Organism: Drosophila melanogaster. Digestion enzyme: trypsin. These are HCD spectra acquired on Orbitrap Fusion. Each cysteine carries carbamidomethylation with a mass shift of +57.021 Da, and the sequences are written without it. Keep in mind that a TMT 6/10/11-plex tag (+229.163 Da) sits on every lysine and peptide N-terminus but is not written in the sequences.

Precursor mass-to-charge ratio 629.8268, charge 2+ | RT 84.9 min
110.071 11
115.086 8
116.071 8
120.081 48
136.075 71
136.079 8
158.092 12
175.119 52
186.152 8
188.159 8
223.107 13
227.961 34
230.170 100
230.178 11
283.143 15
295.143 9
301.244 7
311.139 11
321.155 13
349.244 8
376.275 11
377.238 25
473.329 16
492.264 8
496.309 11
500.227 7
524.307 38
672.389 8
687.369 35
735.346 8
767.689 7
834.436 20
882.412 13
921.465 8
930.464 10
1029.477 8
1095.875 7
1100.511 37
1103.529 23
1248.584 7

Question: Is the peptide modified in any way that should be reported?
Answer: No, none.

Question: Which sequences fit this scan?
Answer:
  FFYFSYR (confidence 0.99)

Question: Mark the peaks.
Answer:
* 230.170 = tag ion
* 136.075 = immonium Y
* 175.119 = y1
* 120.081 = immonium F
* 524.307 = b2
* 687.369 = b3
* 377.238 = b1
* 834.436 = b4
* 283.143 = internal-FY-28
* 321.155 = y2-17
* 882.412 = y6
* 158.092 = y1-17
* 311.139 = internal-FY
* 496.309 = a2
* 921.465 = b5
* 349.244 = a1
* 735.346 = y5

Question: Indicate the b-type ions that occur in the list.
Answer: b1, b2, b3, b4 and b5.

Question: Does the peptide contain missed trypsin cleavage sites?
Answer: None.

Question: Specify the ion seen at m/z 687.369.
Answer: At m/z 687.369 the ion is b3, which denotes the first 3 residues (FFY), charge 1+.